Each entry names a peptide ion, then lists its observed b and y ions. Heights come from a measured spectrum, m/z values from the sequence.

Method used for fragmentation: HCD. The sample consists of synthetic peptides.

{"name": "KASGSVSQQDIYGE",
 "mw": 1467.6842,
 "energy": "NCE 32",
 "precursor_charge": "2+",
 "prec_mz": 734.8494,
 "masses": [148.060,200.139,205.082,287.171,368.145,373.196,431.225,437.225,494.738,530.293,551.280,617.325,724.315,745.384,873.442,988.469,1101.553,1264.617],
 "heights": [45,8,83,6,63,2,8,7,42,42,5,17,3,24,13,100,67,11],
 "ann": ["y1+","b2+","y2+","b3+","y3+","b8++","b5+","b9++","b10++","b6+","b11++","b7+","y6+","b8+","b9+","b10+","b11+","b12+"]}

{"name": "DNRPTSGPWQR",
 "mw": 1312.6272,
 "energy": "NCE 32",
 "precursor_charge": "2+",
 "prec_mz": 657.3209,
 "masses": [175.119,230.077,386.178,464.735,542.786,586.310,599.807,643.331,671.311,728.332,730.363,831.411,928.464,1011.464,1139.523],
 "heights": [7,2,8,3,2,2,100,3,1,3,2,1,19,3,3],
 "ann": ["y1+","b2+","b3+","y8++","y9++","y4+","y10++","y5+","b6+","b7+","y6+","y7+","y8+","b9+","b10+"]}

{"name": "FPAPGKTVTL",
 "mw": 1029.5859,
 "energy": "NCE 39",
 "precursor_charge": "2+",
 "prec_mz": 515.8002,
 "masses": [132.102,233.150,245.128,316.166,332.218,358.221,433.266,442.266,561.361,598.335,618.382,699.382,715.435,786.472,798.451,883.525],
 "heights": [23,37,85,20,1,51,1,4,10,3,17,3,100,27,3,4],
 "ann": ["y1+","y2+","b2+","b3+","y3+","y7++","y4+","y9++","y5+","b6+","y6+","b7+","y7+","y8+","b8+","y9+"]}

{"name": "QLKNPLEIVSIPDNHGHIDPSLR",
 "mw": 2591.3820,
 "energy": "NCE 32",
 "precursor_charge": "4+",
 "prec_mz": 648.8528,
 "masses": [175.119,242.150,412.237,447.743,453.225,468.779,472.288,484.288,516.273,573.294,581.341,587.315,630.808,679.334,694.425,700.399,735.876,779.392,823.467,828.926,837.458,885.468,894.479,936.551,949.990,1031.538,1145.581,1357.661],
 "heights": [5,3,14,1,7,8,79,5,4,10,2,5,3,100,2,4,8,31,18,14,5,4,10,5,4,3,2,6],
 "ann": ["y1+","b2+","b7++","y8++","y12+++","b8++","y4+","b4+","y9++","y10++","b5+","y5+","y11++","y12++","b6+","y6+","y13++","y14++","b7+","y15++","y7+","y16++","y8+","b8+","y17++","y9+","y10+","y12+"]}

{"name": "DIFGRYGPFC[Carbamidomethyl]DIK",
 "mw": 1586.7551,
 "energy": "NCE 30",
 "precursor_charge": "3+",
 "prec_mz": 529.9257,
 "masses": [147.113,229.118,260.197,375.224,535.254,606.795,680.329,682.323,779.376,809.394,836.397,999.460,1213.546],
 "heights": [11,15,21,2,3,19,100,2,2,1,2,2,3],
 "ann": ["y1+","b2+","y2+","y3+","y4+","y10++","y11++","y5+","y6+","b7+","y7+","y8+","b10+"]}

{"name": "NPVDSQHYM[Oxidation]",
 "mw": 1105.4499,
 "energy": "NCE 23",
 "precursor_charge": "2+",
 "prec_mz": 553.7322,
 "masses": [166.053,212.103,311.171,329.117,426.198,448.184,466.175,471.209,496.711,513.230,594.234,681.266,796.293,895.361,941.411,992.414],
 "heights": [12,22,34,12,10,17,10,7,100,5,7,22,80,29,5,2],
 "ann": ["y1+","b2+","b3+","y2+","b4+","y7++","y3+","b8++","y8++","b5+","y4+","y5+","y6+","y7+","b8+","y8+"]}

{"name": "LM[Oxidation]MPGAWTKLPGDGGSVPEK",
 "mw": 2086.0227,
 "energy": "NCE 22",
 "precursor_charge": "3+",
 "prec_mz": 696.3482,
 "masses": [147.113,187.108,261.127,373.208,392.167,471.730,516.754,528.272,559.309,573.296,592.320,616.330,617.279,621.822,642.843,673.352,707.846,735.883,788.378,799.912,803.358,845.400,848.439,857.918,904.406,906.445,913.959,942.453,970.966,987.477,1032.500,1055.537,1145.585],
 "heights": [2,2,52,8,29,23,4,4,8,17,2,1,4,1,5,5,2,8,2,6,4,5,100,1,2,2,67,33,1,5,4,4,7],
 "ann": ["y1+","y3++","b2+","y3+","b3+","y10++","b9++","y11++","y5+","b10++","y12++","y6+","b6+","b11++","y13++","y7+","b13++","y14++","y8+","y16++","b7+","y9+","y17++","b17++","b8+","b18++","y18++","y10+","b19++","y19++","b9+","y11+","b10+"]}

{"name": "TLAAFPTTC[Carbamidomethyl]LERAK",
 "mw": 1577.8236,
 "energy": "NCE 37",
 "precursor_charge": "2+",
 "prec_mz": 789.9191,
 "masses": [147.113,215.139,286.176,357.213,374.251,439.232,489.755,503.294,504.282,538.282,611.816,616.378,776.408,877.456,978.504,1075.556,1076.544,1205.587,1222.625,1293.662,1364.699],
 "heights": [2,46,55,16,9,2,3,3,2,16,4,4,6,10,13,100,37,2,19,9,11],
 "ann": ["y1+","b2+","b3+","b4+","y3+","y7++","y8++","y4+","b5+","y9++","y10++","y5+","y6+","y7+","y8+","y9+","b10+","b11+","y10+","y11+","y12+"]}

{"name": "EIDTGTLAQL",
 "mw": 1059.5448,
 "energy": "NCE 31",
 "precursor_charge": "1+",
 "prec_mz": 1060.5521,
 "masses": [243.134,260.160,331.198,358.161,459.209,516.230,617.278,730.362,801.399],
 "heights": [87,54,24,33,41,20,100,43,57],
 "ann": ["b2+","y2+","y3+","b3+","b4+","b5+","b6+","b7+","b8+"]}

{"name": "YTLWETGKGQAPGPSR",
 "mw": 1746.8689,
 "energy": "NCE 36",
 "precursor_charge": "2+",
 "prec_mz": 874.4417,
 "masses": [175.119,265.118,359.204,378.202,416.225,449.249,513.278,528.283,564.282,584.315,592.805,685.844,693.324,695.344,712.374,742.386,769.395,897.490,954.512,1036.510,1055.559,1184.602,1370.681,1483.765],
 "heights": [12,61,4,4,9,5,84,9,5,33,3,21,3,3,14,4,78,17,71,26,100,74,35,4],
 "ann": ["y1+","b2+","y3+","b3+","y4+","y9++","y5+","y11++","b4+","y6+","y12++","y13++","b5+","b13++","y7+","y14++","y8+","y9+","y10+","b9+","y11+","y12+","y13+","y14+"]}